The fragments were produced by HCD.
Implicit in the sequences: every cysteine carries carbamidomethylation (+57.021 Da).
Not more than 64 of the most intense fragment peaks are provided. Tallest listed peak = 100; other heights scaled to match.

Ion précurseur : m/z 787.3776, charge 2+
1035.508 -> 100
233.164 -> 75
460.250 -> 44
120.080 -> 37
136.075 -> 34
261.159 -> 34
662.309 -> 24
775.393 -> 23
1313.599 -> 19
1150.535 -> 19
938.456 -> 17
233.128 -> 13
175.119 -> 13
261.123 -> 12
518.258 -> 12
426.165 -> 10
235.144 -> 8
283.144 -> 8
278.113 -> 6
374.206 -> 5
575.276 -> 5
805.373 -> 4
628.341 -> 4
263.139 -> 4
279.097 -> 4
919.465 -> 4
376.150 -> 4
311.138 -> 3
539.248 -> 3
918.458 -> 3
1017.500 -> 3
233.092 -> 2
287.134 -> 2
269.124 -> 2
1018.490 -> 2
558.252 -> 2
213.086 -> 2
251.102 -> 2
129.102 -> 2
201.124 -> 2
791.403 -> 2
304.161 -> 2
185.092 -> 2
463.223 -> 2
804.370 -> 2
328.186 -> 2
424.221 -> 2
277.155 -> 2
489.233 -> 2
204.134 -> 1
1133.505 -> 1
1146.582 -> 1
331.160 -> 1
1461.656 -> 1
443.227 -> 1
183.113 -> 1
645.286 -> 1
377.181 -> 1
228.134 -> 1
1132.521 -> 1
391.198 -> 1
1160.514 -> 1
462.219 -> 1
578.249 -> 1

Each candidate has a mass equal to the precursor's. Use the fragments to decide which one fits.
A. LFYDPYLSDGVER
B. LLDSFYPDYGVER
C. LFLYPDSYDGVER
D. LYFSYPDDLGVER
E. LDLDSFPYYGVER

Result: A, LFYDPYLSDGVER.

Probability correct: 99%
Ion assignments:
ion	m/z
imm. F	120.080
imm. Y	136.075
y1	175.119
internal LS-H2O	183.113
internal DP-CO	185.092
internal LS	201.124
internal DP	213.086
internal PY-CO	233.128
a2	233.164
internal YD-CO	251.102
internal PY	261.123
b2	261.159
internal YL	277.155
internal YD	279.097
internal FY-CO	283.144
y2-NH3	287.134
y2	304.161
internal FY	311.138
internal PYL	374.206
internal YDP	376.150
b3	424.221
internal FYD	426.165
y4-NH3	443.227
y4	460.250
internal DPYL	489.233
y9++	518.258
b4	539.248
y5-NH3	558.252
y5	575.276
y6-NH3	645.286
y6	662.309
y7	775.393
y8	938.456
y9-H2O	1017.500
y9-NH3	1018.490
y9	1035.508
y10-H2O	1132.521
y10-NH3	1133.505
y10	1150.535
y11	1313.599